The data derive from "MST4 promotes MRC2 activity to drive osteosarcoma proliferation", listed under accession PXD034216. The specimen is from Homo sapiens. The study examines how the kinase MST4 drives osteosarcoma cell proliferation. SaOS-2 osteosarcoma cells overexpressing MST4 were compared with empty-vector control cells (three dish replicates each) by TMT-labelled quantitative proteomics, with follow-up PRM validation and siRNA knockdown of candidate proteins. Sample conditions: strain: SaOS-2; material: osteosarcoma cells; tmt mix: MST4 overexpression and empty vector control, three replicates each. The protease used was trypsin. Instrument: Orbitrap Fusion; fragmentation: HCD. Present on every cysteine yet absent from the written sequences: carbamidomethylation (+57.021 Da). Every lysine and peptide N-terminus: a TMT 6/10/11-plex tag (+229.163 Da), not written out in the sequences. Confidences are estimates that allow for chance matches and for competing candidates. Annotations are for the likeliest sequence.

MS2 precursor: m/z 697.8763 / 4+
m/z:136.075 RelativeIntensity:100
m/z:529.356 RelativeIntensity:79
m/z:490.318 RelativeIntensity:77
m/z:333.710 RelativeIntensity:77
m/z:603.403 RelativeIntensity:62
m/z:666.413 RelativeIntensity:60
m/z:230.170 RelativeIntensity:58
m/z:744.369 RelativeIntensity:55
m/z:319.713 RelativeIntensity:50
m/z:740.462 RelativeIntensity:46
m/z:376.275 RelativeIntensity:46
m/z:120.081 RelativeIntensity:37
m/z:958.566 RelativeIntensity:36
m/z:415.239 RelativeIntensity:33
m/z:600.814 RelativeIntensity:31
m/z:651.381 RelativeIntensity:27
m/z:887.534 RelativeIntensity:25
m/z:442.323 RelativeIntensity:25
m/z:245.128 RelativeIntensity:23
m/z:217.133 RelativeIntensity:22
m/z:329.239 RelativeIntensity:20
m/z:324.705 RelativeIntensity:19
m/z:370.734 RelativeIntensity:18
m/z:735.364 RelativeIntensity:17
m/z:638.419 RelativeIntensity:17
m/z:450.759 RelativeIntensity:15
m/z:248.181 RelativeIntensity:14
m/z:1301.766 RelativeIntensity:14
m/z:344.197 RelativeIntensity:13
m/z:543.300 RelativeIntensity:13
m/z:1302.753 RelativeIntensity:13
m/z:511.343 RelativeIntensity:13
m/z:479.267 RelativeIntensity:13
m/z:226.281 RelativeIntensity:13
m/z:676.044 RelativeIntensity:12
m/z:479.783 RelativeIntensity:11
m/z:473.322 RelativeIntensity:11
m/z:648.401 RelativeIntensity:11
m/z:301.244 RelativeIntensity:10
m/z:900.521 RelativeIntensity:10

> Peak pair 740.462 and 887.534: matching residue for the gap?
A residue mass of 147.068, that of phenylalanine (F), matches the observed gap of 147.072.

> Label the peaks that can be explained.
376.275  y1
490.318  y2
603.403  y3
740.462  y4
370.734  y4++
887.534  y5
958.566  y6
479.783  y6++
1301.766  y9
651.381  y9++
329.239  b1
442.323  b2
529.356  b3
666.413  b4
333.710  b4++
415.239  b5++
900.521  b6
450.759  b6++
479.267  b7++
543.300  b8++
600.814  b9++
744.369  b12++
511.343  b3-H2O
648.401  b4-H2O
324.705  b4-H2O++
735.364  b12-H2O++
301.244  a1
638.419  a4
217.133  int PF-CO
245.128  int PF
344.197  int PFV
120.081  immonium F
136.075  immonium Y
230.170  cleaved tag

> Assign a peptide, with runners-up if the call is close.
VISHYAGQDATDPFVAFHINK [high, 99%]

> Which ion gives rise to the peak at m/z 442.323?
mz=442.323; ion=b2; description=the first 2 residues (VI), charge 1+

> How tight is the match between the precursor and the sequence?
Against the calculated m/z of 697.8760, the error is +0.4 ppm.

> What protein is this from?
Acyl-CoA (8-3)-desaturase (FADS1, O60427), residues 58 to 78.

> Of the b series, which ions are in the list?
b1, b2, b3, b4, b5, b6, b7, b8, b9 and b12.